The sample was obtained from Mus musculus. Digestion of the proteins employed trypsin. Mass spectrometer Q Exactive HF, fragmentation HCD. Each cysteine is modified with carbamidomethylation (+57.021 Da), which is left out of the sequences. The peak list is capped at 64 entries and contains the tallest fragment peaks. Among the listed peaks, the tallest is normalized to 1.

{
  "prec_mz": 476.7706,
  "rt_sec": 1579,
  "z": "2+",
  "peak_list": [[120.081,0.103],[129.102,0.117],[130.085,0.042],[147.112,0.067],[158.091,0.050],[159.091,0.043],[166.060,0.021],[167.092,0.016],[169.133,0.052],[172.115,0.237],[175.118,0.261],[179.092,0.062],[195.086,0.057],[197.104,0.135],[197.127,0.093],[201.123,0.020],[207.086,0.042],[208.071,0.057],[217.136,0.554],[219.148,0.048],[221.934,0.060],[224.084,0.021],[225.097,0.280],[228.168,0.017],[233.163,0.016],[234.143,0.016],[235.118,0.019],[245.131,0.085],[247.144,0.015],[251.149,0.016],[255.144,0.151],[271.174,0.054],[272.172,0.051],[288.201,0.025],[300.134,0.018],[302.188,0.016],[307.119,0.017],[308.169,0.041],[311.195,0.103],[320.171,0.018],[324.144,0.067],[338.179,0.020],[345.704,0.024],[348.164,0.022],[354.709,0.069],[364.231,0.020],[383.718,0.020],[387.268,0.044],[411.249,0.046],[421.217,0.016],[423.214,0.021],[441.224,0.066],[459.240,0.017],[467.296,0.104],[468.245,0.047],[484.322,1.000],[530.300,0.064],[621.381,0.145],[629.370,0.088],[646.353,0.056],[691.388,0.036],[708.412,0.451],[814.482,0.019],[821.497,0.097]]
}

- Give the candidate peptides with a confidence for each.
  MLSHPVIR
Posterior probability: 99%

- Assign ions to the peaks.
  y1+	175.118
y2+	288.201
y3+	387.268
y4+	484.322
y5+	621.381
y5++	311.195
y6+	708.412
y6++	354.709
y7+	821.497
y7++	411.249
b2+	245.131
b4++	235.118
y1-NH3+	158.091
y2-NH3+	271.174
y4-NH3+	467.296
y6-NH3+	691.388
y6-H2O++	345.704
a2+	217.136
int(PV-CO)	169.133
int(SH-CO)	197.104
int(PV)	197.127
int(LS)	201.123
int(SH-H2O)	207.086
int(SH)	225.097
int(LSH-H2O)	320.171
int(LSH)	338.179
int(SHPV)	421.217